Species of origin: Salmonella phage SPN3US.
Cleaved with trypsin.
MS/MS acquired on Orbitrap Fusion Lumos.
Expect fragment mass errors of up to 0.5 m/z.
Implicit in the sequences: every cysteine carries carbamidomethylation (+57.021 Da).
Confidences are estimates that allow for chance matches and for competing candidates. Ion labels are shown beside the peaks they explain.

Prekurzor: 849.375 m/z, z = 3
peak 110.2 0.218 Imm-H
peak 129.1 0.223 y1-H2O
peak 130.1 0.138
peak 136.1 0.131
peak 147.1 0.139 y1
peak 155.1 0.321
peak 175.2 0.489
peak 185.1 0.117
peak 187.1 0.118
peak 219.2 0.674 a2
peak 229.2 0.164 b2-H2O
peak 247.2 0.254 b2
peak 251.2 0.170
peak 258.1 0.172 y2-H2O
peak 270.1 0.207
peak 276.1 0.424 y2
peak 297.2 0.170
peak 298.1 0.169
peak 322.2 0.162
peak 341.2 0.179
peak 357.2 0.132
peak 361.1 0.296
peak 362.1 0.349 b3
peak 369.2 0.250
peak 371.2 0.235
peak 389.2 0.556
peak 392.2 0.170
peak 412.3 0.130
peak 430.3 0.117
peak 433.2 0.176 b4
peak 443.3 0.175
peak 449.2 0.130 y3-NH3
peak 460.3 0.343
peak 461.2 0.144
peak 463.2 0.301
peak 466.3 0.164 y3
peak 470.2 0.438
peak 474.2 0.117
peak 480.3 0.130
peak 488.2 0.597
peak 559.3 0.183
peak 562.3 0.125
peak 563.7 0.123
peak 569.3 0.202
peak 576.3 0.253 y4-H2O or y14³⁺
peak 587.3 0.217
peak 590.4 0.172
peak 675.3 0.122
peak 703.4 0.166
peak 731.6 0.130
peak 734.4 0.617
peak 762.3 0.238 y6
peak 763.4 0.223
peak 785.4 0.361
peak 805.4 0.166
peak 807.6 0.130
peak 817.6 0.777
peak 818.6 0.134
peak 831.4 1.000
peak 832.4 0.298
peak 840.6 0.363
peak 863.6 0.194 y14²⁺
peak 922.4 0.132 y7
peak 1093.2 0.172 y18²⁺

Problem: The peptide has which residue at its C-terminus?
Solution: K, that is, lysine.

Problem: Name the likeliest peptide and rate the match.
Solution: M(ox)VDALQFHEEHGDVCPAQW(kyn)EK
Assignment confidence: 90%

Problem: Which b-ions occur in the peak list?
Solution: b2, b3 and b4.

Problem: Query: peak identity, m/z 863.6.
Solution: It is y14²⁺ at m/z 863.6: the last 14 residues (HEEHGDVCPAQWEK), charge 2+.

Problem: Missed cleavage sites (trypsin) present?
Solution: Missed sites: 0.

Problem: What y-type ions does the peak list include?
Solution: y1, y2, y3, y6, y7, y14 and y18.